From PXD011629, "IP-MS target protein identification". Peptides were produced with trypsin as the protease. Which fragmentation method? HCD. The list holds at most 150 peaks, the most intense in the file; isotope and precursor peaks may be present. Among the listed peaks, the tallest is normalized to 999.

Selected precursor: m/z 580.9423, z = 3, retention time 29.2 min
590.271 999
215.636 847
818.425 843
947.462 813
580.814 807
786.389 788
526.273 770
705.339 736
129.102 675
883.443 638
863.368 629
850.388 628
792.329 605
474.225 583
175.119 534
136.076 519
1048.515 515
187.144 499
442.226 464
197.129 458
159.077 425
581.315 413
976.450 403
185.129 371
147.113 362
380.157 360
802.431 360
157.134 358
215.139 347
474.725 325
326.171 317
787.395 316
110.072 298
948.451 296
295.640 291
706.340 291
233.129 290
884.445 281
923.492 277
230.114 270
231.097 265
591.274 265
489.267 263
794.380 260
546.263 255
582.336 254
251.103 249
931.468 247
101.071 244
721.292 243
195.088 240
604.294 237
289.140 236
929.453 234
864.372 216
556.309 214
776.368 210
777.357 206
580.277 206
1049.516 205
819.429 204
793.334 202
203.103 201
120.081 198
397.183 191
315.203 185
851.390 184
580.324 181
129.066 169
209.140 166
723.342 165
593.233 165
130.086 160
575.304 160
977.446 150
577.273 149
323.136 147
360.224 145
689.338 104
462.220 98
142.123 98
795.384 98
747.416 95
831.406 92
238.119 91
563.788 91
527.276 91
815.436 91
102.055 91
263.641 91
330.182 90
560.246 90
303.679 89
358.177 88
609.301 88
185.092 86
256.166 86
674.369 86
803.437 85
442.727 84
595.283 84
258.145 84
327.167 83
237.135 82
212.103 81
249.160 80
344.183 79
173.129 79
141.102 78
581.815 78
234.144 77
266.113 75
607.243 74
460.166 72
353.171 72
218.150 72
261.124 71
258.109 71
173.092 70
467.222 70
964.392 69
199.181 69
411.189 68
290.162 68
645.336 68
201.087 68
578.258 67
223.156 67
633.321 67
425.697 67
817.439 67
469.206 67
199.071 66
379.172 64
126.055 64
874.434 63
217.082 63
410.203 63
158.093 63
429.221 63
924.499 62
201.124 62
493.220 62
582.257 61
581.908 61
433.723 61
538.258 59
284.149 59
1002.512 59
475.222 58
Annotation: 175.12 -> y1 +R, 493.22 -> y4 +GM(ox)N, 590.27 -> y5 +P, 295.64 -> y5 2+, 850.39 -> y7 +PY, 425.70 -> y7 2+, 474.23 -> y8 2+ +P, 538.26 -> y16 3+, 397.18 -> b5, 595.28 -> b7 +PT, 723.34 -> b8 +Q, 794.38 -> b9 +A, 429.22 -> y4-CH4SO, 526.27 -> y5-CH4SO, 263.64 -> y5-CH4SO 2+, 689.34 -> y6-CH4SO, 786.39 -> y7-CH4SO, 883.44 -> y8-CH4SO, 442.23 -> y8-CH4SO 2+, 266.11 -> b3-NH3, 323.14 -> b4-NH3, 379.17 -> b5-H2O, 380.16 -> b5-NH3, 577.27 -> b7-H2O, 578.26 -> b7-NH3, 776.37 -> b9-H2O, 777.36 -> b9-NH3, 101.07 -> a1, 158.09 -> a2, 212.10 -> GPG internal, 327.17 -> PTQ internal, 358.18 -> PPY internal, 410.20 -> PGGPT internal, 136.08 -> Imm-Y, 442.73 -> y8-CH4SO 2+ 13C, 474.73 -> y8 2+ 13C, 475.22 -> y8 2+ 13C2, 527.28 -> y5-CH4SO 13C, 591.27 -> y5 13C, 787.40 -> y7-CH4SO 13C, 795.38 -> b9 13C, 851.39 -> y7 13C, 884.45 -> y8-CH4SO 13C
Best hit: QGPGGPTQAPPYPGM(ox)NR
Match confidence: probable
Also possible: -
Mods: oxidation on M15
Molecular formula: C74H113N23O24S
Monoisotopic mass: 1739.8050 Da
Share of listed intensity explained: 33%
Cleavages seen: 9 of 16
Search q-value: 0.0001
From protein: AT-rich interactive domain-containing protein 1B (ARID1B, Q8NFD5)